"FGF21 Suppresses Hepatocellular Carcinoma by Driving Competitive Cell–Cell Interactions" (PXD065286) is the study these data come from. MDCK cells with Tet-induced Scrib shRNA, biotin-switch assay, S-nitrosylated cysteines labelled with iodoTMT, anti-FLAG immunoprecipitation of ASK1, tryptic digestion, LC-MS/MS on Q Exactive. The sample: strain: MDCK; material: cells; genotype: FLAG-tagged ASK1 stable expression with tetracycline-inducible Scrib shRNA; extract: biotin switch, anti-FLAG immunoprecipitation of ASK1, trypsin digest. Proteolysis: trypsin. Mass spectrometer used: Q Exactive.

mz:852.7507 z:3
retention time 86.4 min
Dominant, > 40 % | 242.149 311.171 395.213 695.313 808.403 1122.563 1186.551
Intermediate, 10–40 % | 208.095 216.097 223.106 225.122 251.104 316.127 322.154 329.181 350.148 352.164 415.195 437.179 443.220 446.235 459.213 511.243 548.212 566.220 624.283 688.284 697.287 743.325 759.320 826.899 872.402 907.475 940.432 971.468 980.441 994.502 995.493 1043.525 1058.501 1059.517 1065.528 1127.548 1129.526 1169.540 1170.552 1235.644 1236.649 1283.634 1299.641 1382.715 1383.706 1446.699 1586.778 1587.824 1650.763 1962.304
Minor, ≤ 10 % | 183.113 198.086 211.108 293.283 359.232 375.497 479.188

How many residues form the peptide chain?
Number of residues: 22.

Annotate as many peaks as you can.
322.15 y2 +M[Oxidation]R; 459.21 y3 +H; 688.28 y5 +ND; 759.32 y6 +A; 872.40 y7 +L; 971.47 y8 +V; 1058.50 y9 +S; 1129.53 y10 +A; 1186.55 y11 +G; 1299.64 y12 +L; 1446.70 y13 +F; 242.15 b2 +LQ; 329.18 b3 +S; 395.21 y3-CH4SO; 624.28 y5-CH4SO; 808.40 y7-CH4SO; 907.48 y8-CH4SO; 994.50 y9-CH4SO; 1122.56 y11-CH4SO; 1169.54 y11-NH3; 1235.64 y12-CH4SO; 1382.72 y13-CH4SO; 225.12 b2-NH3; 311.17 b3-H2O; 198.09 int(GAS-H2O); 216.10 int(GAS); 352.16 int(GFF); 415.20 int(WEV); 437.18 int(SYW); 479.19 int(YWE); 566.22 int(SYWE); 1170.55 y11-NH3 M+1; 1236.65 y12-CH4SO M+1; 1383.71 y13-CH4SO M+1

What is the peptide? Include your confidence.
1) LQSYWEVGFFLGASVLANDHM[Oxidation]R - confident

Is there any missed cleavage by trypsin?
Zero missed sites.

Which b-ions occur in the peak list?
b2 and b3.